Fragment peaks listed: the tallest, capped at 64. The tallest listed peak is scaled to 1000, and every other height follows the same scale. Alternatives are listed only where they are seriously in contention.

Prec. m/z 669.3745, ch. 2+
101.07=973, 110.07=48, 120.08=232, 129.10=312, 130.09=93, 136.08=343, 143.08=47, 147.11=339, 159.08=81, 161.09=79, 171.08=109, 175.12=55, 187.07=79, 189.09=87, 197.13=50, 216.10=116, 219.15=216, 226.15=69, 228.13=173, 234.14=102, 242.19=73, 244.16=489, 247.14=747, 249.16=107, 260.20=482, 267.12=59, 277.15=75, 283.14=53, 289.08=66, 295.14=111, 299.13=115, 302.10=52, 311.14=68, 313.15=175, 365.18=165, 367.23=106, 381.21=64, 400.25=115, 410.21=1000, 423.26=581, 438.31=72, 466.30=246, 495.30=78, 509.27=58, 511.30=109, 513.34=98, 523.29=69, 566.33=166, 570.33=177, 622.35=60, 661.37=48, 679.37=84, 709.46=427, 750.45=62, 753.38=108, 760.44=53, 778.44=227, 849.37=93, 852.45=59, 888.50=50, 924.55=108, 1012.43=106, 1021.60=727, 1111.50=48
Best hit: TSQPSQPVLGVPK [confident, 99%]
PTMs: none; Theoretical neutral mass: 1336.7351 Da; Precursor mass error: -0.5 ppm; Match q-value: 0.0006; From protein: Microtubule-associated protein 6 (Map6, Q7TSJ2); Specificity: one end was not made by the enzyme; Order taken from the database: T1-S2, S5-Q6, P7-V8, G10-V11
Interpreted peaks:
ion	m/z
imm Q	101.07
y1-H2O	129.10
y1-NH3	130.09
y1	147.11
a2	161.09
b2-H2O	171.08
b2	189.09
y2-H2O	226.15
y2	244.16
internal SQP-H2O	295.14
b3-H2O	299.13
internal SQP	313.15
internal PVLG	367.23
y4	400.25
internal PVLGV	466.30
internal PSQPV	509.27
y10^2	511.30
y5	513.34
y11-H2O^2	566.33
internal PSQPVL	622.35
y7	709.46
y9	924.55
y10	1021.60

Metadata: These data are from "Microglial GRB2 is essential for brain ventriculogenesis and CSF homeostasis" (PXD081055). Derived from Mus musculus. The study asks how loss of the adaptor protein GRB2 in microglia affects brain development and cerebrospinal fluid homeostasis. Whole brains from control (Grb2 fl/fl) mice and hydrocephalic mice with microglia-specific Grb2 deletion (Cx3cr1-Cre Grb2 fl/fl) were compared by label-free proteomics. Recorded for this sample: material: whole brain; genotype: microglia-specific Grb2 knockout (Cx3cr1-Cre Grb2 fl/fl); health: hydrocephalus. The proteins had been digested by trypsin. Acquired on Q Exactive Plus with HCD.